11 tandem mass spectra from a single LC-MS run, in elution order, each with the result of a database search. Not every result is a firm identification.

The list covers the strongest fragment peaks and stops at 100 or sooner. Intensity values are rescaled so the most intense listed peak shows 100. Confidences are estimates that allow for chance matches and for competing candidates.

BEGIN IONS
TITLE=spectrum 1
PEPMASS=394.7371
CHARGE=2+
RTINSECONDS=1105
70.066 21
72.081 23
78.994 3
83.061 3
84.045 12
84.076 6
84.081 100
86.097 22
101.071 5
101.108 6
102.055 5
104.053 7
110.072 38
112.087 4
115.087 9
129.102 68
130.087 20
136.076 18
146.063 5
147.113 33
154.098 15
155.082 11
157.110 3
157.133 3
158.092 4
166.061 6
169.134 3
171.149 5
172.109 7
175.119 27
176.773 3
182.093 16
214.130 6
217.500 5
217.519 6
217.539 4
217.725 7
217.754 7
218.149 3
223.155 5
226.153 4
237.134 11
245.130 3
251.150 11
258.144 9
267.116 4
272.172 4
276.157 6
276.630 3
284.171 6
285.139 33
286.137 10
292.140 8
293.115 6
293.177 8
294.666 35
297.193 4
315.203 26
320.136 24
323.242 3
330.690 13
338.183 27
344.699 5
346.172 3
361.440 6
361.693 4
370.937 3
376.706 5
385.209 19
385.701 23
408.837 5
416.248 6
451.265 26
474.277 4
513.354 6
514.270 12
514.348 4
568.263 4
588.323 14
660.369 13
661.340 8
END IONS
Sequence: KPFTPAK, probability 99%
Explained peaks:
  147.113 y(1)
  218.149 y(2)
  315.203 y(3)
  416.248 y(4)
  660.369 y(6)
  330.690 y(6)²⁺
  226.153 b(2)
  474.277 b(4)
  129.102 y(1)-H2O
  130.087 y(1)-NH3
  297.193 y(3)-H2O
  101.108 a(1)
  70.066 P immonium
  84.081 K-NH3 immonium

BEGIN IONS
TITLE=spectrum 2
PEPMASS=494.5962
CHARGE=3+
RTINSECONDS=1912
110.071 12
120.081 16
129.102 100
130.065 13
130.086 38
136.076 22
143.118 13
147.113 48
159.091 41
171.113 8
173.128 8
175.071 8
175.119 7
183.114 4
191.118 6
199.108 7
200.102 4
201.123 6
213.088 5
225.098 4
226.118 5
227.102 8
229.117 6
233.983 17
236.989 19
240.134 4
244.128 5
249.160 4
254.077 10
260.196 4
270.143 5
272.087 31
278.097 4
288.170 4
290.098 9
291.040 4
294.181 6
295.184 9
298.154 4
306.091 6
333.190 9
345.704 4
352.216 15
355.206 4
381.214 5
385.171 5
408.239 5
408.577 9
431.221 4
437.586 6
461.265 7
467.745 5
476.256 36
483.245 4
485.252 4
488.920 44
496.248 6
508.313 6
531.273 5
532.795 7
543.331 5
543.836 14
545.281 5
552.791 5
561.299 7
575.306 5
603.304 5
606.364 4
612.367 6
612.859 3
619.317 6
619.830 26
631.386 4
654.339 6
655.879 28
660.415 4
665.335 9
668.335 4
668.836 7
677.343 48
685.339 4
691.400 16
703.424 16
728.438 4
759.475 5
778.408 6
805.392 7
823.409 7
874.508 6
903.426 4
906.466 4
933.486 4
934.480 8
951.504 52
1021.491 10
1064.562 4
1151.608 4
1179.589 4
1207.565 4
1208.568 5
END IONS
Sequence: KDSSLPTRTYWK, probability 99%
Explained peaks:
  147.113 y(1)
  333.190 y(2)
  496.248 y(3)
  951.504 y(7)
  476.256 y(7)²⁺
  532.795 y(8)²⁺
  1151.608 y(9)
  619.830 y(10)²⁺
  677.343 y(11)²⁺
  244.128 b(2)
  531.273 b(5)
  575.306 b(10)²⁺
  668.335 b(11)²⁺
  129.102 y(1)-H2O
  130.086 y(1)-NH3
  933.486 y(7)-H2O
  934.480 y(7)-NH3
  467.745 y(7)-NH3²⁺
  668.836 y(11)-NH3²⁺
  226.118 b(2)-H2O
  227.102 b(2)-NH3
  485.252 b(9)-NH3²⁺
  488.920 p-NH3³⁺
  171.113 internal-PT-CO
  173.128 internal-SL-CO
  175.071 internal-SS
  183.114 internal-SL-H2O
  199.108 internal-PT
  201.123 internal-SL
  272.087 internal-DSS-H2O
  290.098 internal-DSS
  355.206 internal-PTR
  619.317 internal-PTRTY
  805.392 internal-PTRTYW
  136.076 Y immonium
  159.091 W immonium

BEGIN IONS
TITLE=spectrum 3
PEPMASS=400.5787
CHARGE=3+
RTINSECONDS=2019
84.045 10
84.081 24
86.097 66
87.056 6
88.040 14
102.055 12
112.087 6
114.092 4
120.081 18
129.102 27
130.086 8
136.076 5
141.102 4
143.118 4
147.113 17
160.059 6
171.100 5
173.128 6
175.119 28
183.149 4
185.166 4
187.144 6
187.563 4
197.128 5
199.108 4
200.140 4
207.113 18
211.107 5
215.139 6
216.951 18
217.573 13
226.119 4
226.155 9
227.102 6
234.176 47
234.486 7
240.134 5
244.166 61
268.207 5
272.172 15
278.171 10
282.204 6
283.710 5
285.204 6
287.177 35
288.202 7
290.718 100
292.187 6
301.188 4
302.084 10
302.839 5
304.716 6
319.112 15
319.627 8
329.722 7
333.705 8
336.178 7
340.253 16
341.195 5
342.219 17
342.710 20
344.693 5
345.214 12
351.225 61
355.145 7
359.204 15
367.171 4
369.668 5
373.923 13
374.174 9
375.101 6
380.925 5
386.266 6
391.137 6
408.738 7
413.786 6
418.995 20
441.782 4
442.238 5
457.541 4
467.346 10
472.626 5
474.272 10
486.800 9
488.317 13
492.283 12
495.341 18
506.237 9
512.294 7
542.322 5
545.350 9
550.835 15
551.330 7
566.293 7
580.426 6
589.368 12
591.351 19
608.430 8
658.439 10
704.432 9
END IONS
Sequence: VQRQVTSLLR, probability 90%
Explained peaks:
  175.119 y(1)
  288.202 y(2)
  488.317 y(4)
  589.368 y(5)
  486.800 y(8)²⁺
  550.835 y(9)²⁺
  512.294 b(4)
  542.322 y(9)-NH3²⁺
  211.107 b(2)-NH3
  200.140 a(2)
  84.045 Q-NH3 immonium
  86.097 L/I immonium
  112.087 R-NH3 immonium

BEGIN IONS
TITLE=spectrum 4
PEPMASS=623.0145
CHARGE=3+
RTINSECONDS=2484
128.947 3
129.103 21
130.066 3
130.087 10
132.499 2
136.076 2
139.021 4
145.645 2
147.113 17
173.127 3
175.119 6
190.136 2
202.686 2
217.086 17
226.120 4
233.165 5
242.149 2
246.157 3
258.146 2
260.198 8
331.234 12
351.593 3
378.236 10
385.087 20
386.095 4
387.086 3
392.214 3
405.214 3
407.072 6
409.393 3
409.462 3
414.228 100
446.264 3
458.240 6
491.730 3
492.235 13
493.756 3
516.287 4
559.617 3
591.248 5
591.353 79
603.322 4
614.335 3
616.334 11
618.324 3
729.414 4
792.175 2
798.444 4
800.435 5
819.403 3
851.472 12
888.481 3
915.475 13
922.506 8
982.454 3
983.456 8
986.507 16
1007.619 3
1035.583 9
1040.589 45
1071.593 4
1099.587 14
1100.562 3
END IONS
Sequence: TAVRRQDPQVLSPFPR, probability 90%
Explained peaks:
  175.119 y(1)
  516.287 y(4)
  603.322 y(5)
  1040.589 y(9)
  414.228 b(7)²⁺
  798.444 b(14)²⁺
Looks chimeric with: VRM[Oxidation]NVLADALK/2 at m/z 623.35, with y(1) 147.113, y(2) 260.198, y(3) 331.234, y(4) 446.264, b(8) 915.475, b(9) 986.507, b(10) 1099.587

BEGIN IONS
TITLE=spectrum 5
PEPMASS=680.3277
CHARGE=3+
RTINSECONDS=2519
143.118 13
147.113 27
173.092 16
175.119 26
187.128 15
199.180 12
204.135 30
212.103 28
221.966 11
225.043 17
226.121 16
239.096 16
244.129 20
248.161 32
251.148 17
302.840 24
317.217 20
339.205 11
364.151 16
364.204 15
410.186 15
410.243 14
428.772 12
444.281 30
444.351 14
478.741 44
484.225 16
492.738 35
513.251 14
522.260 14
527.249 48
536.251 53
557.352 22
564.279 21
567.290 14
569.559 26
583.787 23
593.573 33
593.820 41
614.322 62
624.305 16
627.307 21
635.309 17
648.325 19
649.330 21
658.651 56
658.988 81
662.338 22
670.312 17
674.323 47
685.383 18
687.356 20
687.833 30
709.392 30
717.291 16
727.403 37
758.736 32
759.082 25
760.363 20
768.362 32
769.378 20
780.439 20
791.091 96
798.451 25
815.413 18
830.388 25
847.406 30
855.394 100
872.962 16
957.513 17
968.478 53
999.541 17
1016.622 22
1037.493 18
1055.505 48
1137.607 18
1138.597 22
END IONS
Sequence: FGDRNGLSHSLSGFSQSSR, probability 90%
Explained peaks:
  175.119 y(1)
  564.279 y(5)
  768.362 y(7)
  855.394 y(8)
  968.478 y(9)
  1055.505 y(10)
  847.406 b(8)
  492.738 b(9)²⁺
  536.251 b(10)²⁺
  1037.493 y(10)-H2O
  687.833 y(13)-H2O²⁺
  484.225 b(9)-NH3²⁺
  527.249 b(10)-H2O²⁺
  583.787 b(11)-H2O²⁺
  627.307 b(12)-H2O²⁺
  674.323 p-H2O³⁺

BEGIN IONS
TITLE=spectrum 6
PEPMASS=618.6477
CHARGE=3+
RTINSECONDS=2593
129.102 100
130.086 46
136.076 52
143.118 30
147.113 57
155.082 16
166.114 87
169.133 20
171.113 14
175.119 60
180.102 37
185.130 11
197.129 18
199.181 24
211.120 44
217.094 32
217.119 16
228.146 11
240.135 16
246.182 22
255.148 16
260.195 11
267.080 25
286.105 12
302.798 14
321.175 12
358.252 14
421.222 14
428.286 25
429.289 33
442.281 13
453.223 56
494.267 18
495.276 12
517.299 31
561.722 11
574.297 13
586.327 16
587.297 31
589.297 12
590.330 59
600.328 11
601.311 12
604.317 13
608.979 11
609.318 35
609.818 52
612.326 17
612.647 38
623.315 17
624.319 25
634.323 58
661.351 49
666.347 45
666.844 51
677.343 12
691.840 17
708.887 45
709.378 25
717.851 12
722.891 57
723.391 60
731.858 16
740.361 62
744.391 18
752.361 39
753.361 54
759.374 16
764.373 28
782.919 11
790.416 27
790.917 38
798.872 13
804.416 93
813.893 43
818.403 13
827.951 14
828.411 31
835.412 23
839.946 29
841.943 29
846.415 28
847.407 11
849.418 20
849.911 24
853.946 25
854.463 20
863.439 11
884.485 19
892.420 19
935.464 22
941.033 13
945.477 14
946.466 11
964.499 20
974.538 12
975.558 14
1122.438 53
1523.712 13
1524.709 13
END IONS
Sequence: ARFPDTASVQSSFERR, probability 99%
Explained peaks:
  175.119 y(1)
  166.114 y(2)²⁺
  634.323 y(11)²⁺
  691.840 y(12)²⁺
  740.361 y(13)²⁺
  813.893 y(14)²⁺
  228.146 b(2)
  587.297 b(5)
  759.374 b(7)
  846.415 b(8)
  945.477 b(9)
  1523.712 b(14)
  677.343 y(5)-NH3
  764.373 y(6)-NH3
  892.420 y(7)-NH3
  731.858 y(13)-NH3²⁺
  211.120 b(2)-NH3
  753.361 b(14)-H2O²⁺
  612.647 p-H2O³⁺
  1524.709 b(14) 13C

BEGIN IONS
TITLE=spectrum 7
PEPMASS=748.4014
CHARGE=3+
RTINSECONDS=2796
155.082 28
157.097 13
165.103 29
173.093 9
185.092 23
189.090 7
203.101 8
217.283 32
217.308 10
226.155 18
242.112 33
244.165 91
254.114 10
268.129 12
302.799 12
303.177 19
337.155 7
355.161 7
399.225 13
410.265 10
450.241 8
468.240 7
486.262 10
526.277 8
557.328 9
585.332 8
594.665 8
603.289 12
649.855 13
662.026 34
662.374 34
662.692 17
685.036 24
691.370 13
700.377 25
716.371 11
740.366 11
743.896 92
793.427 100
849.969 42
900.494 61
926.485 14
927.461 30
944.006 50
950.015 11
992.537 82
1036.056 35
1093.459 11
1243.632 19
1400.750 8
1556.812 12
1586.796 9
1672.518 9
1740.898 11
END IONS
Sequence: ATSPSTLVSTGPSSRSPATTLPK, probability 90%
Explained peaks:
  244.165 y(2)
  649.855 y(13)²⁺
  700.377 y(14)²⁺
  743.896 y(15)²⁺
  793.427 y(16)²⁺
  849.969 y(17)²⁺
  900.494 y(18)²⁺
  944.006 y(19)²⁺
  992.537 y(20)²⁺
  662.026 y(20)³⁺
  1036.056 y(21)²⁺
  173.093 b(2)
  226.155 y(2)-H2O
  399.225 y(8)-NH3²⁺
  691.370 y(14)-H2O²⁺
  155.082 b(2)-H2O
  242.112 b(3)-H2O
  157.097 internal-SP-CO
  185.092 internal-SP
  203.101 internal-TT

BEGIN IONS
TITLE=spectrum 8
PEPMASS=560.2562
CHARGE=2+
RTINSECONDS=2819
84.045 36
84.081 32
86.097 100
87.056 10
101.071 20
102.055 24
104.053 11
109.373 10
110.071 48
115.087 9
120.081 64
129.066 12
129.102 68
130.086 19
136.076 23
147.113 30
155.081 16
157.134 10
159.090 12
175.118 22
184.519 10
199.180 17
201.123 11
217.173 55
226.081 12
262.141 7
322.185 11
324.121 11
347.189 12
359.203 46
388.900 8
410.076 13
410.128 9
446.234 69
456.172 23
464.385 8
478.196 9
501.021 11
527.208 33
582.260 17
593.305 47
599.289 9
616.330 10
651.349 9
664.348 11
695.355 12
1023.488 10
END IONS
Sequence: [Gln->pyro-Glu]-QTENAFSPSR, probability 99%
Explained peaks:
  175.118 y(1)
  359.203 y(3)
  446.234 y(4)
  593.305 y(5)
  456.172 b(4)
  527.208 b(5)
  324.121 b(3)-H2O
  84.045 a(1)
  87.056 N immonium
  101.071 Q immonium
  102.055 E immonium
  120.081 F immonium

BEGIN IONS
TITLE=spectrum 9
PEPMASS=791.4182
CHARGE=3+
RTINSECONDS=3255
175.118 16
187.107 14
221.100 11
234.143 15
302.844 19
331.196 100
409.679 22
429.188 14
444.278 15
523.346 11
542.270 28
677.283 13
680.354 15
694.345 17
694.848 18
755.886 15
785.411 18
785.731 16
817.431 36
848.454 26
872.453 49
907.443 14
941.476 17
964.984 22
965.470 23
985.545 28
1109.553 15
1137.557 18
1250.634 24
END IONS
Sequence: VSSSIQHPETALHISGFHLPSK, probability 90%
Explained peaks:
  234.143 y(2)
  331.196 y(3)
  444.278 y(4)
  872.453 y(8)
  985.545 y(9)
  817.431 y(15)²⁺
  187.107 b(2)
  965.470 b(9)
  1137.557 b(11)
  1250.634 b(12)
  694.345 b(13)²⁺
  964.984 b(18)²⁺
  941.476 y(17)-NH3²⁺
  1109.553 a(11)
  785.411 p-H2O³⁺
  785.731 p-NH3³⁺
  429.188 internal-SGFH
  694.848 b(13)²⁺ 13C

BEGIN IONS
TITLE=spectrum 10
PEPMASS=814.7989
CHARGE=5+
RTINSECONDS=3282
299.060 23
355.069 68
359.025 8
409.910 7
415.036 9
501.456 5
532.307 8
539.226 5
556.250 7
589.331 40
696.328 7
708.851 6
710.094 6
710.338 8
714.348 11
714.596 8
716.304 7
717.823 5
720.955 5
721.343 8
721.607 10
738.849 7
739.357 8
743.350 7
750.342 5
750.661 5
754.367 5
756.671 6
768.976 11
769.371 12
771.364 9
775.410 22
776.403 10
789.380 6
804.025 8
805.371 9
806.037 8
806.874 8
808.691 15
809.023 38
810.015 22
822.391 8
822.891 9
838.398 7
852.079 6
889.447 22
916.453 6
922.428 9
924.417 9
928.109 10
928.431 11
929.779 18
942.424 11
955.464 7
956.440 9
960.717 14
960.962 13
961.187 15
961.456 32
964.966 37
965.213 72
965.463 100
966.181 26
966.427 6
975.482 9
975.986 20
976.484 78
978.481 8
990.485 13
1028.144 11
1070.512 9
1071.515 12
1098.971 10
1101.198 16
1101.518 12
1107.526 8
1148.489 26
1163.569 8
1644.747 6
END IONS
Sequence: VNPGTNWGESLKPGPQQNWAHKPQDNNVSNWGGAASVK, probability 60%
Explained peaks:
  532.307 y(6)
  589.331 y(7)
  775.410 y(8)
  889.447 y(9)
  976.484 y(10)
  822.391 y(16)²⁺
  990.485 y(19)²⁺
  929.779 y(26)³⁺
  1101.198 y(31)³⁺
  769.371 b(7)
  822.891 y(16)²⁺ 13C

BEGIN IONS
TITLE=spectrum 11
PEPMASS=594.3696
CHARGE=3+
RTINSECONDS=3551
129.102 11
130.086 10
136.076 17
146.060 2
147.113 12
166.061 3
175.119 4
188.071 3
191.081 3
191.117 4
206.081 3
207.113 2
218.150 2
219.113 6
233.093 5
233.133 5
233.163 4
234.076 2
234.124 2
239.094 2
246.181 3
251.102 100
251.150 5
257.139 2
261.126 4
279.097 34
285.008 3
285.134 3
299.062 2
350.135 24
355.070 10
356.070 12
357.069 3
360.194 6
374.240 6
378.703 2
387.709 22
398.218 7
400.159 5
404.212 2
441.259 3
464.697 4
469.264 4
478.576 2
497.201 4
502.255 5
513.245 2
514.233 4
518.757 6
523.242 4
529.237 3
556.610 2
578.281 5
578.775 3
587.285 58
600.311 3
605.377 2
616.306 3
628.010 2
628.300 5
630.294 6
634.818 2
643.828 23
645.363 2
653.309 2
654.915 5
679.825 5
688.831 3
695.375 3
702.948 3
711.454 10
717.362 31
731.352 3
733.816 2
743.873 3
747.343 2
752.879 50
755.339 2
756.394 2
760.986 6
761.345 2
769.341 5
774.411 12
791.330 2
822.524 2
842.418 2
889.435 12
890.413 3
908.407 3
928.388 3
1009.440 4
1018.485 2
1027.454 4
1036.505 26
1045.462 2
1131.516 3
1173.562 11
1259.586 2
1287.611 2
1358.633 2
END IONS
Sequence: M[Oxidation]LVIVVLPVRNSLRR, probability 90%
Explained peaks:
  175.119 y(1)
  605.377 y(10)²⁺
  654.915 y(11)²⁺
  711.454 y(12)²⁺
  760.986 y(13)²⁺
  261.126 b(2)
  360.194 b(3)
  702.948 y(12)-NH3²⁺
  233.133 a(2)
Looks chimeric with: DYAFIHFDERDGAVK/3 at m/z 594.95, with y(1) 147.113, y(2) 246.181, b(2) 279.097, b(3) 350.135, y(4) 374.240, b(4) 497.201, y(6) 645.363, b(6) 747.343, y(7) 774.411, y(8) 889.435, b(8) 1009.440, y(9) 1036.505, y(10) 1173.562

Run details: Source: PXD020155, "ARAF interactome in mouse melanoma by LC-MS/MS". Sample: Mus musculus. Sample details: strain: NRAS-mutated mouse melanoma cells; material: cultured melanoma cells; medium: HAM F-12 with 10% fetal bovine serum; extract: anti-ARAF immunoprecipitation, on-bead tryptic digest. The digestion used trypsin. Mass spectrometer Q Exactive HF-X, fragmentation HCD.